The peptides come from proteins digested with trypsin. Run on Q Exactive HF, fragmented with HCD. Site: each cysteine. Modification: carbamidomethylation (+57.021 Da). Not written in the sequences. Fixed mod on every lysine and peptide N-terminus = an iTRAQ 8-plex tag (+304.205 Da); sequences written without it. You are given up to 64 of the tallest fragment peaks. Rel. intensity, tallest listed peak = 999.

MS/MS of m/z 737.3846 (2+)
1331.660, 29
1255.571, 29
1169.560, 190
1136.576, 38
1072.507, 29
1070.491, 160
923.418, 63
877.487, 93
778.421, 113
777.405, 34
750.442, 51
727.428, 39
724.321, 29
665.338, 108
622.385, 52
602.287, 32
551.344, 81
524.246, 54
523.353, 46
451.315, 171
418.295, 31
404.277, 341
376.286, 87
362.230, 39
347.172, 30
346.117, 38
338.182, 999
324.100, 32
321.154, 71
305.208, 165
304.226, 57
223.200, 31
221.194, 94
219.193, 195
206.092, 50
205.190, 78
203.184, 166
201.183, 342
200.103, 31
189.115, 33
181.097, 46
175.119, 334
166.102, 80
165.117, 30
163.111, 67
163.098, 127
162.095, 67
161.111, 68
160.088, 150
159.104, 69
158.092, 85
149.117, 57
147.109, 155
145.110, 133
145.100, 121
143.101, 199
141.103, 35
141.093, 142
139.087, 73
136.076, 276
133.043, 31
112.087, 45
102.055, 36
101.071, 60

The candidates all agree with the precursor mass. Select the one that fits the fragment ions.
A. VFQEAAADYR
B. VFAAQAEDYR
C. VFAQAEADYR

Candidate C. The counts of b and y ions that match are 8 for A, 8 for B and 11 for C.

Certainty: 99%
Peaks accounted for: 175.119: y1; 338.182: y2; 524.246: y4; 724.321: y6; 923.418: y8; 1070.491: y9; 404.277: b1; 551.344: b2; 622.385: b3; 750.442: b4; 1136.576: b8; 158.092: y1-17; 321.154: y2-17; 376.286: a1; 523.353: a2; 200.103: internal AQ; 347.172: internal FAQ; 101.071: Q immonium; 102.055: E immonium; 112.087: R-17 immonium; 136.076: Y immonium